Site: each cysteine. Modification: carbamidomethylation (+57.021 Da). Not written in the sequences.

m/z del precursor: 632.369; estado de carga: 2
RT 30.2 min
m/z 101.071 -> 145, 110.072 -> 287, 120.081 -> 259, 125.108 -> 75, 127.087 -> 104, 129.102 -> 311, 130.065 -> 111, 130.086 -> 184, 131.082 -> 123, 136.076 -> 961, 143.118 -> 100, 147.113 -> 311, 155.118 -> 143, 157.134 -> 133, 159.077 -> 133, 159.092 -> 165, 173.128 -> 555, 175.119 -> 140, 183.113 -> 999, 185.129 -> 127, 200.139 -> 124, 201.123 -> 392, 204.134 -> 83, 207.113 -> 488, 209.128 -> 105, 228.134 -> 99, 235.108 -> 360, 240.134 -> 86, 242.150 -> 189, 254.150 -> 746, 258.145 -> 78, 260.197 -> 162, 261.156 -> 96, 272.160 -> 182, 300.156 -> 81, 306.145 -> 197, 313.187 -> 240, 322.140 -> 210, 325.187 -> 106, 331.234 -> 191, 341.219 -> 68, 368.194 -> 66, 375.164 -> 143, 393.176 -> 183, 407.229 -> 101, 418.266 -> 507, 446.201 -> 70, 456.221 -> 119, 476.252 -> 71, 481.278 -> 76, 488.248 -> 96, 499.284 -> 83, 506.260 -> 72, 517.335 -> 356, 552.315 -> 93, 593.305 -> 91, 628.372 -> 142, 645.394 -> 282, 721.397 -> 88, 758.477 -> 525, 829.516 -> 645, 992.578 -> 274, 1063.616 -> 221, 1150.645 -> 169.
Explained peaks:
- 147.113: y1 +K
- 260.197: y2 +L
- 331.234: y3 +A
- 418.266: y4 +S
- 517.335: y5 +V
- 645.394: y6 +Q
- 758.477: y7 +L
- 829.516: y8 +A
- 992.578: y9 +Y
- 1063.616: y10 +A
- 1150.645: y11 +S
- 201.123: b2 +LS
- 272.160: b3 +A
- 506.260: b5 +YA
- 129.102: y1-H2O
- 130.086: y1-NH3
- 628.372: y6-NH3
- 183.113: b2-H2O
- 254.150: b3-H2O
- 488.248: b5-H2O
- 173.128: a2
- 131.082: int. SA-CO
- 157.134: int. AL-CO
- 159.077: int. SA
- 185.129: int. AL
- 200.139: int. QV-CO
- 207.113: int. AY-CO
- 228.134: int. QV
- 235.108: int. AY
- 240.134: int. VSA-H2O
- 242.150: int. LQ
- 258.145: int. VSA
- 306.145: int. AYA
- 313.187: int. ALQ
- 322.140: int. SAY
- 341.219: int. LQV
- 393.176: int. SAYA
- 476.252: int. YALQ
- 101.071: immonium Q
- 136.076: immonium Y
Candidate peptides:
1) LSAYALQVSALK (near certain, 99%)
PTMs: none | Molecular formula: C58H98N14O17 | Calculated mass: 1262.7234 Da | Share of listed intensity explained: 80% | Bond coverage: 11 of 11 | Precursor neutral mass: 1262.723 Da | Order taken from the database: none

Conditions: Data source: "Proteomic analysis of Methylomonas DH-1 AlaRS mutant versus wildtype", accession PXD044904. Taxon: Methylomonas sp. Experimental condition: strain: DH-1; material: cells; medium: nitrate mineral salts medium with 20% methane. Proteolytic enzyme: trypsin. Instrument = Q Exactive Plus; fragmentation = HCD.